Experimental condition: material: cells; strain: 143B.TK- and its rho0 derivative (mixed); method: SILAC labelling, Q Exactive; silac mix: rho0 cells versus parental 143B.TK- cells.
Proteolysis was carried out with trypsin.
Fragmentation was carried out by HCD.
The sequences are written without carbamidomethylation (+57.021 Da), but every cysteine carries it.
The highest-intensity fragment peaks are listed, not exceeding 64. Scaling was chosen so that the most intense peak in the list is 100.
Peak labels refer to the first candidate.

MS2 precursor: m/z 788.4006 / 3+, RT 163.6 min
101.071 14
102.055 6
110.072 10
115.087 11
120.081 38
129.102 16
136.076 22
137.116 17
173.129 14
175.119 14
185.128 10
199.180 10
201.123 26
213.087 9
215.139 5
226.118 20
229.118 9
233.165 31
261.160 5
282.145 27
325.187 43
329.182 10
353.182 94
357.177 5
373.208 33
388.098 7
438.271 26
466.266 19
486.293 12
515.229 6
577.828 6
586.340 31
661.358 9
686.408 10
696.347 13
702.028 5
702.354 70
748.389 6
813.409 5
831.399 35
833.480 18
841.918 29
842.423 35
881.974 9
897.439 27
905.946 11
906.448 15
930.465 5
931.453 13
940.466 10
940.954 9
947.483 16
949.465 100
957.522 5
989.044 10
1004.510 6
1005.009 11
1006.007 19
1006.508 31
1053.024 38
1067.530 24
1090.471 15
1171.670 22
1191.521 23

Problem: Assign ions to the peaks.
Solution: {"y7": 831.399, "y8 +V": 930.465, "y9 +H": 1067.530, "y14^2": 813.409, "y15^2 +G": 841.918, "y16^2 +Q": 905.946, "y17^2 +S": 949.465, "y18^2 +I": 1006.007, "b3 +(-17.03)-QIG": 282.145, "b4 +A": 353.182, "b5 +I": 466.266, "b18^2": 940.466, "y1-H2O": 129.102, "y2-NH3": 201.123, "y16-NH3^2": 897.439, "y17-NH3^2": 940.954, "a4": 325.187, "a5": 438.271, "internal ISQ": 329.182, "Q immonium": 101.071, "E immonium": 102.055, "H immonium": 110.072, "Y immonium": 136.076, "y15^2 isotope": 842.423, "y16^2 isotope": 906.448, "y18^2 isotope": 1006.508}

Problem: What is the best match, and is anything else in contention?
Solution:
1. (-17.03)-QIGAISQGMSVQLHVPYSEHAK	0.99

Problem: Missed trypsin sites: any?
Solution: There are none.

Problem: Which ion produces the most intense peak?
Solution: The peak at m/z 949.465 is y17^2: the last 17 residues (SQGMSVQLHVPYSEHAK), charge 2+.

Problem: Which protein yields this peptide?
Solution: Nuclear receptor corepressor 2 (NCOR2, Q9Y618), residues 1121 to 1142.

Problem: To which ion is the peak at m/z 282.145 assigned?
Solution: m/z 282.145: b3, the first 3 residues (QIG), charge 1+.